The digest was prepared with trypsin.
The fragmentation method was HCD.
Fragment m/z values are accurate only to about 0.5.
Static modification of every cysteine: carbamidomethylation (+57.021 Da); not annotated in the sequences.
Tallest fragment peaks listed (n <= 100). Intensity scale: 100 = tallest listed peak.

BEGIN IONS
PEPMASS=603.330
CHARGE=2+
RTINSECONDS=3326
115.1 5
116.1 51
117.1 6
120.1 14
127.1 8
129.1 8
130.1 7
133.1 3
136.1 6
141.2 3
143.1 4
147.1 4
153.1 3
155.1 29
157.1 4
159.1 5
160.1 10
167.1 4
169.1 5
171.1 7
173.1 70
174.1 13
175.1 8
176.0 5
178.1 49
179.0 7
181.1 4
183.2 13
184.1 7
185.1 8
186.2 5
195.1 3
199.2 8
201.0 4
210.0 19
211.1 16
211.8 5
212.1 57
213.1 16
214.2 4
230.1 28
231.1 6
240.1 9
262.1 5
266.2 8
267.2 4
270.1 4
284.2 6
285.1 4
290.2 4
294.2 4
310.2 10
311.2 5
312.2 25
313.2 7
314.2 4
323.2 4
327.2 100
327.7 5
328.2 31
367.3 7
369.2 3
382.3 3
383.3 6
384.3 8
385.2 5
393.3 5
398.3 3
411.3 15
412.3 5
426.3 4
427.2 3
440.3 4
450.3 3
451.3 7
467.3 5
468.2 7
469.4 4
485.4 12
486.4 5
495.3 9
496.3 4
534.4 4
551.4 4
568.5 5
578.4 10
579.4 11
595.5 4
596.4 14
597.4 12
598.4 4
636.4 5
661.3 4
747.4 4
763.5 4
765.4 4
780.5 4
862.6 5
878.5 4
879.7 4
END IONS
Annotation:
327.2: y4
173.1: y2
212.1: y3-H2O
116.1: y1
155.1: y2-H2O
230.1: y3
312.2: b3
411.3: b4
596.4: b6
579.4: b6-NH3
578.4: b6-H2O
495.3: y6-H2O
199.2: b2
171.1: a2
468.2: b5
284.2: a3
383.3: a4
412.3: b4 isotope
393.3: b4-H2O
294.2: b3-H2O
763.5: b8-NH3
181.1: b2-H2O
426.3: y5
440.3: a5
780.5: b8
496.3: y6-H2O isotope
450.3: b5-H2O
Putative IDs:
#1 TPIVGQPSVPGGP 0.99
Modifications: none
Formula: C54H88N14O17
Backbone bonds with an ion: 10 of 12
Cleavage: one end was not made by the enzyme
Residues whose order the peaks leave open: T1-P2, P7-S8